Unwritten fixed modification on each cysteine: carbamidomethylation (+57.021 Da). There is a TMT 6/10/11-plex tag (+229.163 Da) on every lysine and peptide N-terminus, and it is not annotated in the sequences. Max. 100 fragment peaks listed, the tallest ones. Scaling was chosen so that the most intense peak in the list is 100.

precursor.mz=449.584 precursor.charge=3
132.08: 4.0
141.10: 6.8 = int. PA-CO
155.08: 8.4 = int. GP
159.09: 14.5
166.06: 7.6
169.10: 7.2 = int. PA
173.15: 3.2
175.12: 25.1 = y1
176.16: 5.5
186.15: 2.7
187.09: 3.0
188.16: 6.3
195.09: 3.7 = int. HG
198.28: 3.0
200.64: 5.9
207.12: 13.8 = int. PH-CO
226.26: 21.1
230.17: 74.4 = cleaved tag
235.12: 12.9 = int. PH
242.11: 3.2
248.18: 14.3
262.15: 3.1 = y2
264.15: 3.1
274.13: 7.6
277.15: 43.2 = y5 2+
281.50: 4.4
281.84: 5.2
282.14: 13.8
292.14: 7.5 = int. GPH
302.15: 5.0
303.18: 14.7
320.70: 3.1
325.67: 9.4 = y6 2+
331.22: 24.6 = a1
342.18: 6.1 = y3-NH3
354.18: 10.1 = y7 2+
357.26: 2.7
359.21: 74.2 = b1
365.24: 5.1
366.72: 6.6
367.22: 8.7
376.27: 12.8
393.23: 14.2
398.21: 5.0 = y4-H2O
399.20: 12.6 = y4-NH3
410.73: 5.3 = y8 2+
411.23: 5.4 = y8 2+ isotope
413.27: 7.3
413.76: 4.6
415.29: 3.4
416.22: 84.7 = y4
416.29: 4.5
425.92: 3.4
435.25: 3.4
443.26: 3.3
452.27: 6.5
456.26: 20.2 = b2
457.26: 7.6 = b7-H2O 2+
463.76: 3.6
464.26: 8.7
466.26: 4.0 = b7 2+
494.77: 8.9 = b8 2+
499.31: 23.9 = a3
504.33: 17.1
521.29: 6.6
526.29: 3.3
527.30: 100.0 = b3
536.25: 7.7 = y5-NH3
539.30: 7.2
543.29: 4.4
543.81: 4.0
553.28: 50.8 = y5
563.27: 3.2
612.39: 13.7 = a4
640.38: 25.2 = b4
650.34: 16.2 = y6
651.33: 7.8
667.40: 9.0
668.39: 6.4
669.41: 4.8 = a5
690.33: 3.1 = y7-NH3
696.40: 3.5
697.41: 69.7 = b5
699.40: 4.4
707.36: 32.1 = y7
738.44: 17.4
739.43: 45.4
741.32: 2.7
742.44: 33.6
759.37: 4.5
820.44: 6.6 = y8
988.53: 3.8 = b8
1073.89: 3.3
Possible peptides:
1. EPALGPHGPSR, 0.99
Modified residues: only the fixed ones
Calculated mass: 1345.7305 Da
Protein: Isoform 2 of Ribonucleoprotein PTB-binding 1 (RAVER1, Q8IY67-2)
Protein positions: 603-613
Organism: Homo sapiens
Residues the ladder does not order: none

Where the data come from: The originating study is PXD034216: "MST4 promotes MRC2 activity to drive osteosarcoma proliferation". The sample is from Homo sapiens. Recorded for this sample: strain: SaOS-2; material: osteosarcoma cells; tmt mix: MST4 overexpression and empty vector control, three replicates each. Cleavage enzyme: trypsin. These are HCD spectra acquired on Orbitrap Fusion.